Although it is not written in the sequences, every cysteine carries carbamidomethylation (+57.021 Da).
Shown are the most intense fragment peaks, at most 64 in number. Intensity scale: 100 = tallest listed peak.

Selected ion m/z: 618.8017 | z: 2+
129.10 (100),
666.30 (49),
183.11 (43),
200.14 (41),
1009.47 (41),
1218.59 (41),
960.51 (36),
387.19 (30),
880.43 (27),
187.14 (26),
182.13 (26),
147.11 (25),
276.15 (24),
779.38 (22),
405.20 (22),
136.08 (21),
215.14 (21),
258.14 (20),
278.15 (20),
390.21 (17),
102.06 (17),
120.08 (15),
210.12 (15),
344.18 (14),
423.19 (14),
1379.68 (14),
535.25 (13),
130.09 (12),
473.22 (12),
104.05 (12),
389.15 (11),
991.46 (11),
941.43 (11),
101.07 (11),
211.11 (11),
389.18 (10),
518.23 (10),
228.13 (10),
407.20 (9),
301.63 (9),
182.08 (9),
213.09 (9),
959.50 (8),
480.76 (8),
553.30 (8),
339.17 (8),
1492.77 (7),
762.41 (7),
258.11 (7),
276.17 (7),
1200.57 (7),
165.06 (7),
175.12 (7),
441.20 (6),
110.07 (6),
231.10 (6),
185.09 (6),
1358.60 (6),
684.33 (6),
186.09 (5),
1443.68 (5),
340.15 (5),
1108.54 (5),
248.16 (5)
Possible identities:
- QVETLMQEMK - 0.99
Elemental formula: C51H89N13O18S2
Monoisotopic mass: 1235.5890 Da
Share of listed intensity explained: 51%
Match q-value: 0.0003
Precursor neutral mass: 1235.589 Da
Matched peaks:
a1 101.07
imm E 102.06
imm M 104.05
y1-H2O 129.10
y1-NH3 130.09
y1 147.11
a2 200.14
b2-H2O 210.12
b2-NH3 211.11
b2 228.13
y2 278.15
b3-H2O 339.17
b3-NH3 340.15
internal ETL 344.18
internal MQE 389.15
y3-H2O 389.18
y3 407.20
b4-NH3 441.20
y4-NH3 518.23
y4 535.25
b5-H2O 553.30
y5 666.30
b6-H2O 684.33
y6 779.38
y7 880.43
b8-H2O 941.43
y8-H2O 991.46
y8 1009.47
y9 1108.54

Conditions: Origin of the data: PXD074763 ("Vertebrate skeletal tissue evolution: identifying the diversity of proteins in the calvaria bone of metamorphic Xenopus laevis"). In terms of species, the sample is from Xenopus laevis. Digestion: trypsin. The instrument was Q Exactive HF-X. Where isotope peaks gave a fragment's charge, it was converted to its singly charged m/z.